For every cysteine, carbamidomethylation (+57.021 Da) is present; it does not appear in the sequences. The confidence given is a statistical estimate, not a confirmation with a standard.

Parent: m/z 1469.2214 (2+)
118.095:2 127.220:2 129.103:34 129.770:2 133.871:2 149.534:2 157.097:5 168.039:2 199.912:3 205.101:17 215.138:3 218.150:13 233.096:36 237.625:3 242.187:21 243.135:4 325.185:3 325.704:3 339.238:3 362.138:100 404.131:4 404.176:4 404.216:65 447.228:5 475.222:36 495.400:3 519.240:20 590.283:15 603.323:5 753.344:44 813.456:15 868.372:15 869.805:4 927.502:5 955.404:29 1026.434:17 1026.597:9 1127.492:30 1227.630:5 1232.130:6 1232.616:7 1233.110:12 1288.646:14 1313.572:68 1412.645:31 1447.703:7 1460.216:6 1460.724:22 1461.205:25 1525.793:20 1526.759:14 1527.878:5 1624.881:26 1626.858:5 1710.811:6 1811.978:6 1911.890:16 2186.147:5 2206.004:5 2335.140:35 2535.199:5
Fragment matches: 218.150 = y(2)+ +AK; 404.216 = y(4)+ +GE; 519.240 = y(5)+ +D; 590.283 = y(6)+ +A; 753.344 = y(7)+ +Y; 868.372 = y(8)+ +D; 955.404 = y(9)+ +S; 1026.434 = y(10)+ +A; 1127.492 = y(11)+ +T; 1313.572 = y(12)+ +W; 1412.645 = y(13)+ +V; 1710.811 = y(16)+ +NAL; 1911.890 = y(18)+ +SN; 2335.140 = y(22)+; 1232.130 = y(23)++ +K; 1288.646 = y(24)++ +L; 233.096 = b(2)+ +TM; 362.138 = b(3)+ +E; 475.222 = b(4)+ +L; 603.323 = b(5)+ +K; 813.456 = b(7)+ +PL; 927.502 = b(8)+ +N; 1227.630 = b(11)+ +VSN; 1525.793 = b(14)+ +NAL; 1624.881 = b(15)+ +V; 129.103 = y(1)-H2O+; 205.101 = a(2)+; 447.228 = a(4)+; 1460.216 = precursor-H2O++; 1460.724 = precursor-NH3++; 215.138 = internal EL-CO; 242.187 = internal LK; 243.135 = internal EL; 339.238 = internal LKP
Candidate: TMELKPLNVSNNALVWTASDYADGEAK (confident, 99%)
Modified residues: none
Chemical formula: C128H201N33O44S
Error: +1.9 ppm
Bond coverage: 19 of 26
From protein: E3 SUMO-protein ligase RanBP2 (RANBP2, P49792)
Organism: Homo sapiens

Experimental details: Source organism: Homo sapiens. Digestion was done with trypsin. Fragmented using HCD.